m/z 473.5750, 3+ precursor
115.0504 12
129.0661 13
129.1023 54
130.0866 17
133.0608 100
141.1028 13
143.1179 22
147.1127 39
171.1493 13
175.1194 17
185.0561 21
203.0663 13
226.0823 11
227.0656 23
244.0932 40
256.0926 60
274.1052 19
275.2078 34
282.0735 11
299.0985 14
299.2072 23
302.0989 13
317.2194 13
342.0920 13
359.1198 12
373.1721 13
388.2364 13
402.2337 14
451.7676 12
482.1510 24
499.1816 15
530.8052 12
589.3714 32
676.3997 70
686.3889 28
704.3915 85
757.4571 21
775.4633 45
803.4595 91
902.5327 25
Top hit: DQDSAVVS[Formyl]SNIKK 0.80 or DQDSAVVSS[Formyl]NIKK 0.05
From protein: Cytochrome b-c1 complex subunit 2, mitochondrial (QCR2, P07257)
Location: 291-303
Species: Saccharomyces cerevisiae
Identified fragments (first sequence): 129.10 y_1-H2O, 130.09 y_1-NH3, 147.11 y_1, 185.06 int DS-H2O, 203.07 int DS, 226.08 b_2-H2O, 227.07 b_2-NH3, 244.09 b_2, 256.09 int DSA-H2O, 274.11 int DSA, 275.21 y_2, 342.09 b_3-NH3, 359.12 b_3, 373.17 int DSAV, 402.23 y_7^2, 451.77 y_8^2, 499.18 b_5-H2O, 530.81 y_10^2, 589.37 y_5, 686.39 y_6-H2O, 704.39 y_6, 803.46 y_7, 902.53 y_8

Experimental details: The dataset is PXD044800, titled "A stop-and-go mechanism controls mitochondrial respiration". Material from Saccharomyces cerevisiae was analysed. The sample: material: mitochondria. Protease: trypsin. Analysis was carried out on Orbitrap Exploris 480.